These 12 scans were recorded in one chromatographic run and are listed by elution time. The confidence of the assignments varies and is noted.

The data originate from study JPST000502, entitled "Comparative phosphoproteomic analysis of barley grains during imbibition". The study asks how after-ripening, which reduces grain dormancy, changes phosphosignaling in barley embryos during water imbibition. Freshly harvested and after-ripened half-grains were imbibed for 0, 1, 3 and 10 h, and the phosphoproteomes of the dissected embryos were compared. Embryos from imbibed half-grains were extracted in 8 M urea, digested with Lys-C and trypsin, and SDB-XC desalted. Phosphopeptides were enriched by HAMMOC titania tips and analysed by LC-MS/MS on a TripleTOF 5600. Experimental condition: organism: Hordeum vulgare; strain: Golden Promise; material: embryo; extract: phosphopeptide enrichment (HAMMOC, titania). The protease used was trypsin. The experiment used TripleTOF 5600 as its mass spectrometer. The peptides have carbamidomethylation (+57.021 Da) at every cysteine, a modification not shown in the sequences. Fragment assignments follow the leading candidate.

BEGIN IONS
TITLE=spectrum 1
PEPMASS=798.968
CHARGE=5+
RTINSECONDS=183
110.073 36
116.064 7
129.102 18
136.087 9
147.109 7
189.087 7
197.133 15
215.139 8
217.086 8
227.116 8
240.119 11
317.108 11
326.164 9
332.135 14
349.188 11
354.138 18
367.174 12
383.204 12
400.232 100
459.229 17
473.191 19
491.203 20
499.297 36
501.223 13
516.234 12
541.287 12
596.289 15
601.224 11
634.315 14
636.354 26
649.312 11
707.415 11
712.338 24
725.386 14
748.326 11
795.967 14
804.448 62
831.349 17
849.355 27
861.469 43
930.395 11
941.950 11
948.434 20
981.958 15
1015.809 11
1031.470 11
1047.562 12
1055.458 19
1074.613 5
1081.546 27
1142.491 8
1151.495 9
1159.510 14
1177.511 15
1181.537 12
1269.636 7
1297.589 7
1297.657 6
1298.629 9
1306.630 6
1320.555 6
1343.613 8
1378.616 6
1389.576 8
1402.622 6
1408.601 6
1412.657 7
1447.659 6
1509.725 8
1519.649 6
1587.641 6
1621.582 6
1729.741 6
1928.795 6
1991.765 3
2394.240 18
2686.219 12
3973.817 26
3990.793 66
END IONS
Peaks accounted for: y3 (400.232), p (3990.793), y7 (804.448), y8 (861.469), y4 (499.297), imm(H) (110.073), b7 (849.355), y10 (1081.546), y5 (636.354), b4 (491.203), b8 (948.434), b4-18 (473.191), b3 (354.138), b7-18 (831.349), b10 (1177.511), b16^3 (634.315), b10-18 (1159.510), y10^2 (541.287), internal-HQT (367.174), y3-17 (383.204), b9-18^2 (516.234), y24 (2686.219), internal-SND (317.108), y12^2 (649.312), b8-18 (930.395), b16-18^2 (941.950), b9-18 (1031.470), b2 (217.086), y24^2 (1343.613), a2 (189.087), y13 (1412.657)
First choice: ESHHQTEVTQKPVFDHQDSFSNDSEGYGPAHVPQR, very likely

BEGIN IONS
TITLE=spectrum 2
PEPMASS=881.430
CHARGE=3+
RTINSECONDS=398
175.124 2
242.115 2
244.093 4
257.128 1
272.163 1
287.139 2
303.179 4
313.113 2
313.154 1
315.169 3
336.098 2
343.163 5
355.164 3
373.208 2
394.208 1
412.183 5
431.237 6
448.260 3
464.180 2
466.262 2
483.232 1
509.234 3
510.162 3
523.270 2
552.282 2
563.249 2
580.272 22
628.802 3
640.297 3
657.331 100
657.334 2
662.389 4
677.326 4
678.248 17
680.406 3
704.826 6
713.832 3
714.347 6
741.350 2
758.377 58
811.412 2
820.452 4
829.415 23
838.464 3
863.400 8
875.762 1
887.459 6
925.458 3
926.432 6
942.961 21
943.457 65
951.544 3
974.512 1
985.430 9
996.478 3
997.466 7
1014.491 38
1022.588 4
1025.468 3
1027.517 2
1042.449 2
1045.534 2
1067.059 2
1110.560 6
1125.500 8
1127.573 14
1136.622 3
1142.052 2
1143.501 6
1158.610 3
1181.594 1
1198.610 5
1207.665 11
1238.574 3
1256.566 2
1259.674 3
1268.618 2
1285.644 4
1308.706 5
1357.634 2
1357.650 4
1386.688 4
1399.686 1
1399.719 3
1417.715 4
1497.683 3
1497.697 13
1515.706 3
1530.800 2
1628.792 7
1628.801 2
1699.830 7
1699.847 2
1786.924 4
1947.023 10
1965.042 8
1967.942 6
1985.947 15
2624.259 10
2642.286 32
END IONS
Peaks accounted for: y5 (657.331), y8 (943.457), y6 (758.377), y9 (1014.491), p (2642.286), y7 (829.415), b7-98 (580.272), b7 (678.248), b21 (1985.947), y10 (1127.573), b16-18 (1497.697), y19-18 (1947.023), b10 (985.430), y19 (1965.042), b12-18 (1125.500), b17 (1628.792), y9-17 (997.466), b18 (1699.830), y8-17 (926.432), b21-18 (1967.942), y3 (431.237), y10-17 (1110.560), b12 (1143.501), b10-98 (887.459), b5-98 (412.183), b4 (343.163), y11 (1198.610), b3 (244.093), y13 (1386.688), y12 (1285.644), y2 (303.179), b20-98 (1786.924), b8-98 (677.326), b16-98 (1417.715), b16 (1515.706), y5-17 (640.297), y9-18 (996.478), y8-18 (925.458), b14-98 (1259.674), b6-98 (509.234), b13-18 (1238.574), b13-98 (1158.610), b5 (510.162), internal-PPIGT (466.262), y6-17 (741.350), y7-18 (811.412), b14 (1357.634), b12-98 (1045.534), y12-17 (1268.618), internal-S(ph)PA (336.098), b17-98 (1530.800), y22-17^2 (1142.052), b11 (1042.449), internal-GTLT (373.208), y21^2 (1067.059), y19-17^2 (974.512), y11-17 (1181.594), p-17^3 (875.762)
First choice: DAGVS(ph)PAPPIGTLTSALANATPEQQR, near certain

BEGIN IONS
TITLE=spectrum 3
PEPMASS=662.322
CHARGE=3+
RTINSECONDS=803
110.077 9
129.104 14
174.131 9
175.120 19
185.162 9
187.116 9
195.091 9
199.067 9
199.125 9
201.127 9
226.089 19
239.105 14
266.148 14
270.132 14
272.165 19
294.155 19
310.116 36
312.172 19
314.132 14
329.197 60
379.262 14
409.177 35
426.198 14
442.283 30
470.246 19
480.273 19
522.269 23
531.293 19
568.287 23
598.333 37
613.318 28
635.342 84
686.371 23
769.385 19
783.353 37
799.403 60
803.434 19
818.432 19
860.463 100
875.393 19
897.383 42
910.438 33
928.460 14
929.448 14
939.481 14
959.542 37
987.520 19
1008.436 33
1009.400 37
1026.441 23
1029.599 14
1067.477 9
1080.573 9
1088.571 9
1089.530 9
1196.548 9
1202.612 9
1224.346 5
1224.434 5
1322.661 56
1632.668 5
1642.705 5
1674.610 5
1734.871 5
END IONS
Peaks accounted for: b9 (860.463), b6 (635.342), y3 (329.197), y8-98 (799.403), y8 (897.383), y6-98 (598.333), y9-17 (1009.400), y7 (783.353), b10 (959.542), internal-GHD (310.116), y4 (442.283), y9 (1026.441), b5 (522.269), internal-VGH (294.155), y1 (175.120), y3-17 (312.172), b10^2 (480.273), b8 (803.434), y9-98 (928.460), a2 (185.162), b11 (1088.571), b12 (1202.612)
First choice: IVGHDIPAGVENSSS(ph)LGPR, toss-up; or IVGHDIPAGVENSS(ph)SLGPR, long shot
Localization is not certain.

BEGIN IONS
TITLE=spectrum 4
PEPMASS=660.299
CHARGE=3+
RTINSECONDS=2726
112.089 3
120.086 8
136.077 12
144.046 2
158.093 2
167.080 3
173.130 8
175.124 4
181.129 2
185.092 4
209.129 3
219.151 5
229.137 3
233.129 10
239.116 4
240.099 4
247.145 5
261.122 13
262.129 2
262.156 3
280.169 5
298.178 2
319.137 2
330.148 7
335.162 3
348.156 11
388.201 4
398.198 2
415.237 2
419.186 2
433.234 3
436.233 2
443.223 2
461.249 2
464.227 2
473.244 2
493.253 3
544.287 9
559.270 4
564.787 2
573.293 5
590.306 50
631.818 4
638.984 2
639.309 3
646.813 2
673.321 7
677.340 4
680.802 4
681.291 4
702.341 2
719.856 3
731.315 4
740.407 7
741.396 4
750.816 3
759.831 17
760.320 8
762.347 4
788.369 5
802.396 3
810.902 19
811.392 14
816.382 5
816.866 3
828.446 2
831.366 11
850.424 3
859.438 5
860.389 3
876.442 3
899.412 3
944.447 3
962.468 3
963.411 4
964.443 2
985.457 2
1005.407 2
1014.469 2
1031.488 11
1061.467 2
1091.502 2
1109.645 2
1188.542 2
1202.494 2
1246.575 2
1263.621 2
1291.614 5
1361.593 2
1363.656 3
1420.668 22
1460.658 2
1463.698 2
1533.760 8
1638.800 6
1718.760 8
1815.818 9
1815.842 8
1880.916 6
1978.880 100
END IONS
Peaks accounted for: p (1978.880), y6 (590.306), y15-98 (1420.668), y17-98^2 (810.902), y15^2 (759.831), b2 (261.122), imm(Y) (136.077), b3 (348.156), a2 (233.129), y18 (1815.818), y17 (1718.760), y16-98 (1533.760), b3-18 (330.148), y8-98 (788.369), y16^2 (816.382), y18-98^2 (859.438), b13-98 (1291.614), y13^2 (680.802), y14^2 (731.315), y14-98 (1363.656), y5 (493.253), imm(R-17) (112.089), y15-18^2 (750.816), y18-18^2 (899.412), b4-18 (443.223), y1-17 (158.093), internal-PSL (298.178), y4 (436.233)
First choice: YPSLGTGGGFRES(ph)PGGGFR, toss-up; or YPSLGT(ph)GGGFRESPGGGFR, toss-up
Localization is not certain.

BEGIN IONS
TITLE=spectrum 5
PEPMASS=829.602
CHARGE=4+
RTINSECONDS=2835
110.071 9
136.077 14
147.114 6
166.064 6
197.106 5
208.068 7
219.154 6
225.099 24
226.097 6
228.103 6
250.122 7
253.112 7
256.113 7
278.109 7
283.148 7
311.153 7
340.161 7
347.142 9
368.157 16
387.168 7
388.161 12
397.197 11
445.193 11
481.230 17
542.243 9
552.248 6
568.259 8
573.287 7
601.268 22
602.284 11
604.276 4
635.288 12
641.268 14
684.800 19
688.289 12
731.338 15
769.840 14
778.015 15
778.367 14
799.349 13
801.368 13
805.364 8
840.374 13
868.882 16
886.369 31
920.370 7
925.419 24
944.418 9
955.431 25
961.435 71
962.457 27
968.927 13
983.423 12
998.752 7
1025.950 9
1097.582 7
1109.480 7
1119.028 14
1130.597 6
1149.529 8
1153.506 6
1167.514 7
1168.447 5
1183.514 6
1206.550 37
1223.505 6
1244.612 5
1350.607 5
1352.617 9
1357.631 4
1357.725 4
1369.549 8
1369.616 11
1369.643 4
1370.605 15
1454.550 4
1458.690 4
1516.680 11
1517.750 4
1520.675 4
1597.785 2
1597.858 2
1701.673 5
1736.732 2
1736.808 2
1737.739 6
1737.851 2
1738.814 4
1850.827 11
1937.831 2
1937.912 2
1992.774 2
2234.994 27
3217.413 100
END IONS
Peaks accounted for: y8 (961.435), y11 (1206.550), b9-98 (886.369), y20 (2234.994), y16^2 (925.419), b2 (225.099), b6 (601.268), b14-98^2 (684.800), y8^2 (481.230), y15^2 (868.882), internal-GYF (368.157), y21^3 (778.015), imm(Y) (136.077), b13-98^2 (641.268), b16-98^2 (769.840), b8-18 (799.349), y14^2 (840.374), y17^2 (968.927), b3 (388.161), b10-98 (983.423), y13 (1516.680), y12 (1369.616), y8-17 (944.418), imm(H) (110.071), y18^2 (1025.950), y10 (1149.529), y20-17^2 (1109.480), y5^2 (311.153), b12-98 (1167.514), y1 (147.114), a2 (197.106), y5-17 (604.276), y15 (1736.732)
First choice: SHYGGVSES(ph)PPSNSIGYFYGSTPENHSSYK, likely; or SHYGGVS(ph)ESPPSNSIGYFYGSTPENHSSYK, long shot
Localization is not certain.

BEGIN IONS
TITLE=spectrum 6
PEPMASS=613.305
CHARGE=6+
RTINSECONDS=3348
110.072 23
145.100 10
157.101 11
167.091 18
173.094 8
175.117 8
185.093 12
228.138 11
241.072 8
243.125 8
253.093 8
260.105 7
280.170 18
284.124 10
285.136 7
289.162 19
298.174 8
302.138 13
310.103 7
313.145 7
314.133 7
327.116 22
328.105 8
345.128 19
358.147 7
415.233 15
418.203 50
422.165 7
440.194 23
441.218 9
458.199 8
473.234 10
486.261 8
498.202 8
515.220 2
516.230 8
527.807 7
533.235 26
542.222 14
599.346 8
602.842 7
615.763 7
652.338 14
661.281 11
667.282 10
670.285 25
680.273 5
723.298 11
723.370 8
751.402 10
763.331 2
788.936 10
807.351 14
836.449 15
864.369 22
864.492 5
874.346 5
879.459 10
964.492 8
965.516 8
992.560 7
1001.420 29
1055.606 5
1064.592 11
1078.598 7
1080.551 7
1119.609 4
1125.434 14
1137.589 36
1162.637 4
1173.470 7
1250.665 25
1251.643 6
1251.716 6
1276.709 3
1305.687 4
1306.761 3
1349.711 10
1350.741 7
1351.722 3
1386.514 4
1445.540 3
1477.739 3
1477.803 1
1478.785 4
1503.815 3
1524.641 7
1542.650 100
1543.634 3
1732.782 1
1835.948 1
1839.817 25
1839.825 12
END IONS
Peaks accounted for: y16 (1542.650), y4 (418.203), b12 (1137.589), y9 (1001.420), y5 (533.235), b13 (1250.665), y19 (1839.817), y6 (670.285), imm(H) (110.072), y8 (864.369), y3 (289.162), y7 (807.351), b3 (302.138), internal-PS (185.093), y15^2 (723.298), a2 (145.100), b3-18 (284.124), y20^3 (667.282), b16^2 (788.936), b2 (173.094), y1 (175.117), internal-DH (253.093), internal-PSI (298.174), b5 (486.261), b6 (599.346), y16-18 (1524.641), internal-VC (260.105), y12^2 (615.763), b11 (1080.551), y11 (1173.470), b26^2 (1251.643), y5-18 (515.220), b18 (1835.948), b15 (1477.803)
First choice: ATEIAIVTHGSGIVQVVCPSIPSGAGGDHGHHDEGGR, very likely

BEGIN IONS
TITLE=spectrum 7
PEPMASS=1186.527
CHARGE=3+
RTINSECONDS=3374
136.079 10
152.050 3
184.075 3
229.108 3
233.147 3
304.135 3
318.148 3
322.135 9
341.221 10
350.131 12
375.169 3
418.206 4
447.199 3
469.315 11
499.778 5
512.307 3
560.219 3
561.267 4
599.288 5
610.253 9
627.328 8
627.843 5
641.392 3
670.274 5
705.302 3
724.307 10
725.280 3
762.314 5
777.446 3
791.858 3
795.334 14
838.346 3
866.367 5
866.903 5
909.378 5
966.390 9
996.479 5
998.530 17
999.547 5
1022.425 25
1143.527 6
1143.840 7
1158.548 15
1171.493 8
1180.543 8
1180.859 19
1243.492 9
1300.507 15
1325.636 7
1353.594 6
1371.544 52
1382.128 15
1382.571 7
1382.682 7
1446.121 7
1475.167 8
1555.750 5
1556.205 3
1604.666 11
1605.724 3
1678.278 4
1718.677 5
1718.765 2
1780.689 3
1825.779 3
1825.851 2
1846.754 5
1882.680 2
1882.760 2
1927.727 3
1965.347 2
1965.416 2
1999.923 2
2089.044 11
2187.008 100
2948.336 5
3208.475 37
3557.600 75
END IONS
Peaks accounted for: y21 (2187.008), b16 (1371.544), y34 (3208.475), p-17^3 (1180.859), y9 (998.530), b15 (1300.507), y29^2 (1382.128), b8 (795.334), b3 (350.131), y21-98 (2089.044), y4 (469.315), y3 (341.221), b7 (724.307), b14 (1243.492), a3 (322.135), b5 (610.253), b11 (966.390), y12^2 (627.328), p-18^3 (1180.543), y28^2 (1353.594), y9^2 (499.778), y32 (2948.336), y17^2 (866.903), internal-PPPYGS (599.288), b10 (909.378), y20-98^2 (996.479), y34-98^2 (1555.750), internal-PYGDK (561.267), internal-GYP (318.148), internal-PYGG (375.169), y33^2 (1556.205), b20 (1825.779)
First choice: (ac)-SGYPYGGAGGGGGYGAPPPYGSS(ph)PAPSAPPYGDKPPK, toss-up; or (ac)-SGYPYGGAGGGGGYGAPPPYGS(ph)SPAPSAPPYGDKPPK, long shot; or (ac)-SGYPYGGAGGGGGYGAPPPY(ph)GSSPAPSAPPYGDKPPK, long shot
Localization is not certain.

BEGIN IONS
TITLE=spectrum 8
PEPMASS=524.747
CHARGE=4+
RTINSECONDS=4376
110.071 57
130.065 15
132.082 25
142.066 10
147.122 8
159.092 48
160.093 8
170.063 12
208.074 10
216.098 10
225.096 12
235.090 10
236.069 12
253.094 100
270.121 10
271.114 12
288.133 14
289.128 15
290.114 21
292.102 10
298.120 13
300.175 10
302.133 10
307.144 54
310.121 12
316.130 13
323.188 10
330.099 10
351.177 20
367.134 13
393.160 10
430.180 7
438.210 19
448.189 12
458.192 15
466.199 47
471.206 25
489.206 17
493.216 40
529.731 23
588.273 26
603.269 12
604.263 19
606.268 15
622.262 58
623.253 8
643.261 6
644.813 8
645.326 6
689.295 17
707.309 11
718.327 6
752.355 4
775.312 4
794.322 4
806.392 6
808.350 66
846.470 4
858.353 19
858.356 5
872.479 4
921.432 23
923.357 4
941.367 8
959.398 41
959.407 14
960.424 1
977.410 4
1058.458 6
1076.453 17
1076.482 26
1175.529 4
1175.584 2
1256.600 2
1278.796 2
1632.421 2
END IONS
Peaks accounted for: b2 (253.094), y5 (808.350), y4 (622.262), imm(H) (110.071), y2 (307.144), imm(W) (159.092), b5 (466.199), b10-18 (959.398), y3 (493.216), b11 (1076.482), b12^2 (588.273), b11-18^2 (529.731), y6 (921.432), y2-17 (290.114), internal-HGGV (351.177), a5 (438.210), b9-18 (858.353), y4-18 (604.263), b10^2 (489.206), internal-WE-28 (288.133), b4 (367.134), internal-WE-18 (298.120), internal-WE (316.130), a2 (225.096), b3 (310.121), b5-18 (448.189), b6 (603.269), b3-18 (292.102), b6^2 (302.133), imm(W) isotope (160.093), b13^2 (644.813), b11-18 (1058.458), b12 (1175.529), b8 (775.312), b10 (977.410)
First choice: DHGGVHDGTTVVLWEWCK, near certain

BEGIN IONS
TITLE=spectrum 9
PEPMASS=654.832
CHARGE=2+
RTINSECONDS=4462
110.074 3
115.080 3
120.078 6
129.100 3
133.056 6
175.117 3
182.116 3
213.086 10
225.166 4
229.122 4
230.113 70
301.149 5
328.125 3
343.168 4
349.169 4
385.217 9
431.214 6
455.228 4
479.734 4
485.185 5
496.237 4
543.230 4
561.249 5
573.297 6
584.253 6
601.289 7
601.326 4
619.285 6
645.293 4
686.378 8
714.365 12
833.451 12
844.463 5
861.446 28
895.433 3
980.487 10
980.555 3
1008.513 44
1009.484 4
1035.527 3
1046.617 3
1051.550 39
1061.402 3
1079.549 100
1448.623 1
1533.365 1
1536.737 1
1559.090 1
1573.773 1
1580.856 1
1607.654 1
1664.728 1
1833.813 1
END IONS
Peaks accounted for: b9 (1079.549), y2 (230.113), b8 (1008.513), a9 (1051.550), b7 (861.446), b6 (714.365), a7 (833.451), y2-17 (213.086), b3 (385.217), a6 (686.378), b5 (601.289), a5 (573.297), imm(F) (120.078), y3 (301.149), b4-17 (455.228)
First choice: RLDSEIFFAPN, likely; or RIDSEIFFAPN, long shot
Leucine and isoleucine cannot be told apart here.

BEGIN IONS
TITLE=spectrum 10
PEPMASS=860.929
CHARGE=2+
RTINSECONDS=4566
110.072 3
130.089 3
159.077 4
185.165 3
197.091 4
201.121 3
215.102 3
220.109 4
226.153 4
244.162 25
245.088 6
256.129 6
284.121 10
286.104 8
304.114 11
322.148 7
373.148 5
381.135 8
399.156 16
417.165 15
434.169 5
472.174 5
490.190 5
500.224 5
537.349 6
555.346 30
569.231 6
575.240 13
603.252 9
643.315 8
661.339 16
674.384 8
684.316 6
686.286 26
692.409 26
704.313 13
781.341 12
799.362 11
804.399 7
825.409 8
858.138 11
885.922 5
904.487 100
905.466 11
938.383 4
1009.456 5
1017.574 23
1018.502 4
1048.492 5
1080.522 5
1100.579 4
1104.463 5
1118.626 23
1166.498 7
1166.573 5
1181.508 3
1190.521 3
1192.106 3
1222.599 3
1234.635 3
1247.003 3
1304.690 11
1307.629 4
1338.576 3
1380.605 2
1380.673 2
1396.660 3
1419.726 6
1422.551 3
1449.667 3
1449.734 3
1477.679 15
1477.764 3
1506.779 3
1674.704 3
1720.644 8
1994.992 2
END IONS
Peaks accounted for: y8 (904.487), y5 (555.346), y6 (692.409), b6-18 (686.286), y2 (244.162), y9 (1017.574), y10 (1118.626), b4-18 (399.156), b13 (1477.679), b4 (417.165), b7-18 (799.362), y11 (1304.690), internal-TSD (304.114), b3-18 (284.121), b5 (603.252), internal-TSD-18 (286.104), y14^2 (804.399), b10 (1166.498), y5-18 (537.349), y12 (1419.726), internal-TSDW (490.190), b2-18 (197.091), y2-18 (226.153), y13 (1506.779), imm(H) (110.072), y1-17 (130.089), b2 (215.102)
First choice: (ac)-ATSDWTLPDHPTLPK, near certain

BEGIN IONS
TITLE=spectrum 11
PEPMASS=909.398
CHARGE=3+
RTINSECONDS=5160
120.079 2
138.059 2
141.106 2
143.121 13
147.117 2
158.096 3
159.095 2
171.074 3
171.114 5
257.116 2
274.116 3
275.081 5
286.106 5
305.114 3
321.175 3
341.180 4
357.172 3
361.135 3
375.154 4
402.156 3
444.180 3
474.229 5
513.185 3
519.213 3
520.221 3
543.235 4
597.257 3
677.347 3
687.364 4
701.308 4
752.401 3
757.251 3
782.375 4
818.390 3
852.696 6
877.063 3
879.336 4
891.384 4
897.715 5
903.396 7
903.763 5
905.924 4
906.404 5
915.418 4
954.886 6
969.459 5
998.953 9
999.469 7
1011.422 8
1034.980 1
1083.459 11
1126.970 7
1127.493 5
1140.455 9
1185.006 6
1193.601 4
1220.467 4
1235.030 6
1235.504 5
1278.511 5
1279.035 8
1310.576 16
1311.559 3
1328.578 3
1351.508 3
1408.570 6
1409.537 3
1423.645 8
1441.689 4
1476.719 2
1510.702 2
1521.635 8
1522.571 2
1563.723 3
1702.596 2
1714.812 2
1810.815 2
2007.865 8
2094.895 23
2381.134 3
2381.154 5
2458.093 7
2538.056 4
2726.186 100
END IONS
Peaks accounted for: p (2726.186), y18 (2094.895), y12-98 (1310.576), y19^2 (1083.459), y18-98^2 (998.953), y10-98 (1140.455), y13 (1521.635), y9-98 (1011.422), y17 (2007.865), y13-98 (1423.645), p-18^3 (903.396), y23-98 (2458.093), y20^2 (1126.970), y16^2 (954.886), y22^2 (1235.030), y12 (1408.570), y23^3 (852.696), b5 (474.229), b2 (171.114), y16-98^2 (905.924), b4-18 (341.180), b10-17 (915.418), y23-18 (2538.056), internal-TDSA (375.154), b6-18 (543.235), b8-18 (701.308), y7 (879.336), y11 (1351.508), b9 (818.390), internal-DSAS (361.135), b17-18 (1714.812), y16-98 (1810.815)
First choice: GISTDSASVNCLLGLEDDNASQHS(ph)R, toss-up; or GISTDSASVNCLLGLEDDNAS(ph)QHSR, toss-up
Localization is not certain.

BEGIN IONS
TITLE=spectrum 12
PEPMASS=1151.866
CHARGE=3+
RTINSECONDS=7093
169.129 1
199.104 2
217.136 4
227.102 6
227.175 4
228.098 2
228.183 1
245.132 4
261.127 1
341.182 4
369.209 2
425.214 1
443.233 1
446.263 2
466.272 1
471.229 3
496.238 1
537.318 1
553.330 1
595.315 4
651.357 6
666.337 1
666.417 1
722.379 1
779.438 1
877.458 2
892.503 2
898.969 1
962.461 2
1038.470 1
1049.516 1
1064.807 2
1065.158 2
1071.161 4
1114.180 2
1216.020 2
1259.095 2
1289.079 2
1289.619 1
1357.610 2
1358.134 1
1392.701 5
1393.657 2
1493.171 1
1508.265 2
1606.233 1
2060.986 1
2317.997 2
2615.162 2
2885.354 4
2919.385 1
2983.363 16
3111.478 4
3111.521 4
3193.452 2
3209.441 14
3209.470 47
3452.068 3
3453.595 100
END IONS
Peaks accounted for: p (3453.595), y28 (3209.470), y26 (2983.363), y28-98 (3111.478), y26-98 (2885.354), b2 (245.132), a2 (217.136), b4 (471.229), y4 (446.263), y22 (2615.162), y22-98^2 (1259.095), y19 (2317.997), y23^2 (1357.610), y29^3 (1114.180), y20^2 (1216.020), internal-PTAVAL (553.330), a4 (443.233), y26-64 (2919.385), internal-PEPTA (496.238)
First choice: LMPEPTAVALLYAQQQQQLM(ox)HDNM(ox)GS(ph)GIEK, toss-up